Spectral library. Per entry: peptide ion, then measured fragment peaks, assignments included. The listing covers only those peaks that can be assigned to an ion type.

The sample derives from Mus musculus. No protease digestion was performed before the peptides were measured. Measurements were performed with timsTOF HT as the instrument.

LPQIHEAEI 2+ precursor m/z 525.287
243.136	13	y2-18
251.149	6	IH internal
267.108	8	HE internal
332.182	5	y3
339.203	15	b3
395.220	23	b7^2
451.232	11	IHEA internal
452.284	7	b4
459.736	18	b8^2
460.240	18	b8^2 13C
467.186	7	HEAE internal
468.743	100	y8^2
476.259	9	PQIH internal
580.270	14	y5-18
589.345	13	b5
598.283	19	y5
605.308	10	PQIHE internal
676.342	44	PQIHEA internal
711.367	18	y6
718.388	7	b6
789.427	16	b7
839.426	6	y7
918.467	20	b8
936.479	29	y8
P(correct): 99%